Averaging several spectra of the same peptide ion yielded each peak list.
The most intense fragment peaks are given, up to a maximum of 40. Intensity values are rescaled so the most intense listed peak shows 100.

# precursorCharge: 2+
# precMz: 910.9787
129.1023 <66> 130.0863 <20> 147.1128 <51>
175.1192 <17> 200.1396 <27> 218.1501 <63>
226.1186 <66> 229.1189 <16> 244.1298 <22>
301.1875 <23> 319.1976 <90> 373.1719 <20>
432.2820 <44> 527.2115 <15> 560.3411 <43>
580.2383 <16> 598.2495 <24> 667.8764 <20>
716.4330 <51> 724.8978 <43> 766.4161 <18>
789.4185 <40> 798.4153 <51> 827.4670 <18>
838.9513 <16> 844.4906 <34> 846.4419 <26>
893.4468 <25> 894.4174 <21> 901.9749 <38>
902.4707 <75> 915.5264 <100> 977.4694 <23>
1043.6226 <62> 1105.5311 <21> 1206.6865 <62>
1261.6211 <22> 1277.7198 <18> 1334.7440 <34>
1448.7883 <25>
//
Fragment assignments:
129.10  y1-18
130.09  y1-17
147.11  y1
200.14  y2-18
218.15  y2
226.12  b3-18
229.12  internal-VE
244.13  b3
301.19  y3-18
319.20  y3
373.17  b4
432.28  y4
527.21  b6-17
560.34  y5
598.25  b7-17
667.88  y13^2
716.43  y7
724.90  y14^2
789.42  y15^2
827.47  y8-17
838.95  y16^2
844.49  y8
901.97  precursor-18^2
902.47  precursor-17^2
915.53  y9
977.47  b10
1043.62  y10
1105.53  b11
1206.69  y11
1261.62  b13
1277.72  y12
1334.74  y13
1448.79  y14
Proposed peptide: GSVENGAYKAQGVQLTAK
Confidence: 0.99
Other candidates: none
PTMs: none
Chemical formula: C78H129N23O27
Calculated mass: 1819.9428 Da
Bonds covered: 15 of 17
Organism: Escherichia coli

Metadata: The material is from Escherichia coli. Fragmentation used: HCD.